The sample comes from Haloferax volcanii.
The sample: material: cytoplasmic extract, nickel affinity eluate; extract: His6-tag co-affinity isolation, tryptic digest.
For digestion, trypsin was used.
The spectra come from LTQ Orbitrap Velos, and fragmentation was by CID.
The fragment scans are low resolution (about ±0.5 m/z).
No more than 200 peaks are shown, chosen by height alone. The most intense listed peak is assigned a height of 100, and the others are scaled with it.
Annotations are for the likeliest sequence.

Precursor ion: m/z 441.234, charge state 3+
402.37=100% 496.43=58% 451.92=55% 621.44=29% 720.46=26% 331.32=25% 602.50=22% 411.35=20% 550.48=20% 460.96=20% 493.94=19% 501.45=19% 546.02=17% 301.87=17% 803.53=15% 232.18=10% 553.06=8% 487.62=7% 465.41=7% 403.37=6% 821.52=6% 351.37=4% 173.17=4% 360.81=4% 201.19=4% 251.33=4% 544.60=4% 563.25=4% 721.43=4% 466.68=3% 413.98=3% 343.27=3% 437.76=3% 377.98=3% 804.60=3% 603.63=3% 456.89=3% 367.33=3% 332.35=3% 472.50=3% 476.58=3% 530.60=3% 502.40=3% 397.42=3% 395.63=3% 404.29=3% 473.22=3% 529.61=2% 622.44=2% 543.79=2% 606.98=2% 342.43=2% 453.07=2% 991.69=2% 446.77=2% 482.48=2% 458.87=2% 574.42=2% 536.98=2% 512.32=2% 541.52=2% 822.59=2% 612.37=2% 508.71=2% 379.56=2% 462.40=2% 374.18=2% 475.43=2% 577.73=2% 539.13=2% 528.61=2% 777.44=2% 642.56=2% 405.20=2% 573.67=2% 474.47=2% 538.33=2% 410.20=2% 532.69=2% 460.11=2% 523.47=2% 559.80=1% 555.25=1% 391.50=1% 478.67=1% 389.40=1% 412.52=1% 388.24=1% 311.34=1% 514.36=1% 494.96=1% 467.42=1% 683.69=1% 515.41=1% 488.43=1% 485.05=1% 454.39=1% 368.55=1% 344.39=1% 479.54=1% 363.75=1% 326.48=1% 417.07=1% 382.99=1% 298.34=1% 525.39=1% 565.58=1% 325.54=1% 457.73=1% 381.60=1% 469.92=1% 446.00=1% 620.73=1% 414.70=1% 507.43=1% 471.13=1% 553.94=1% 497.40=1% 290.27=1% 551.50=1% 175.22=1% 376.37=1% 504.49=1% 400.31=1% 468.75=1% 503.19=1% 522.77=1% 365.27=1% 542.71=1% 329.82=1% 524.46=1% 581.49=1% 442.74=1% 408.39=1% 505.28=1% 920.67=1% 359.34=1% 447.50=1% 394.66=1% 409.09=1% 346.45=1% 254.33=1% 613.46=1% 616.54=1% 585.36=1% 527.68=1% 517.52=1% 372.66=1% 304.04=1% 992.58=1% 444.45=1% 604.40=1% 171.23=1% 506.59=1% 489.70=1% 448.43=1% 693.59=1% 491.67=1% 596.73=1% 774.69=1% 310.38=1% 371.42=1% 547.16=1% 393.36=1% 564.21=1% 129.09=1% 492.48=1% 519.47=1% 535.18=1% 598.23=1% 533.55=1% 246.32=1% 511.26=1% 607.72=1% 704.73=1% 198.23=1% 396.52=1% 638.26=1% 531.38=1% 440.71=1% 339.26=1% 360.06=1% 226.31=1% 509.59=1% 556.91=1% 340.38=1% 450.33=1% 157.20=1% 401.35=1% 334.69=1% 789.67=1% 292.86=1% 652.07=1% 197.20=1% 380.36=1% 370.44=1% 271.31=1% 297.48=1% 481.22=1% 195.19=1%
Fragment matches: 232.18 = y2 +GR, 331.32 = y3 +V, 402.37 = y4 +A, 501.45 = y5 +V, 251.33 = y5++, 602.50 = y6 +T, 301.87 = y6++, 351.37 = y7++ +V, 550.48 = b4, 621.44 = b5 +A, 720.46 = b6 +V, 360.81 = b6++, 821.52 = b7 +T, 411.35 = b7++, 460.96 = b8++ +V, 991.69 = b9 +A, 496.43 = b9++, 546.02 = b10++ +V, 803.53 = b7-H2O, 451.92 = b8-H2O++, 403.37 = y4 isotope, 502.40 = y5 isotope, 551.50 = b4 isotope, 603.63 = y6 isotope, 622.44 = b5 isotope, 721.43 = b6 isotope, 804.60 = b7-H2O isotope, 822.59 = b7 isotope, 992.58 = b9 isotope
Candidate: RYDDAVTVAVGR
Posterior probability: 0.99
Formula: C56H92N18O19
Intensity explained: 66%
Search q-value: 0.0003
Taxon: Haloferax volcanii
Residues the ladder does not order: R1-D4, G11-R12